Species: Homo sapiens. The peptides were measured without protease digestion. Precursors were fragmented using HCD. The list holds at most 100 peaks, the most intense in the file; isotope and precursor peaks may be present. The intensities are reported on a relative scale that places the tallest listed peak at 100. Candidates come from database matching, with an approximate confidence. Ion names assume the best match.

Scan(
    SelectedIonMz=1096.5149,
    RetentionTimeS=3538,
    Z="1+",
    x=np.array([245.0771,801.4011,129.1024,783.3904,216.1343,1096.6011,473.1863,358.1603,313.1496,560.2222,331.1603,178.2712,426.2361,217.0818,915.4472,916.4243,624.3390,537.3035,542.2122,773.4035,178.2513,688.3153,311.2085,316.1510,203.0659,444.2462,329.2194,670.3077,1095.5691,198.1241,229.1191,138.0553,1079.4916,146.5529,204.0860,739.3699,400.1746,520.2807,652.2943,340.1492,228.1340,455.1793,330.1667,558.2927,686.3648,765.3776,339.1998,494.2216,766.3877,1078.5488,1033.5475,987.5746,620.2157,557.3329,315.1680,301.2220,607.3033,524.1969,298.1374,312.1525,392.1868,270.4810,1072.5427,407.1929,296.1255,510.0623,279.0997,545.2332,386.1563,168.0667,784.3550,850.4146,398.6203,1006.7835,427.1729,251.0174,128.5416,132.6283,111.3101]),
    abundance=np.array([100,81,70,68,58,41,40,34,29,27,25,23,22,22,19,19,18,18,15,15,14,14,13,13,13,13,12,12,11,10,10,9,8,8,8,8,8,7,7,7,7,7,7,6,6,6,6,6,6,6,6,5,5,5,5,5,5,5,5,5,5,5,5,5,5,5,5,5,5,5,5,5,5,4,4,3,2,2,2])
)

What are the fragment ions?
  245.08 b2
  801.40 b7
  783.39 b7-H2O
  216.13 internal SK
  473.19 b4
  358.16 b3
  313.15 internal DSK-H2O
  560.22 b5
  331.16 internal DSK
  217.08 a2
  915.45 b8
  624.34 y5
  537.30 y4
  542.21 b5-H2O
  773.40 a7
  688.32 b6
  311.21 internal SKL-H2O
  316.15 internal LDS
  203.07 internal DS
  444.25 internal LDSK
  329.22 internal SKL
  670.31 b6-H2O
  198.12 internal SK-H2O
  229.12 internal LD
  1079.49 prec-NH3
  739.37 y6
  520.28 y4-NH3
  228.13 internal LN
  455.18 b4-H2O
  330.17 a3
  607.30 y5-NH3
  296.13 y2

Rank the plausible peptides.
DELDSKLNY [0.99]

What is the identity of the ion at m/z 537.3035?
The ion observed at m/z 537.3035 is y4. It represents the last 4 residues (KLNY), charge 1+.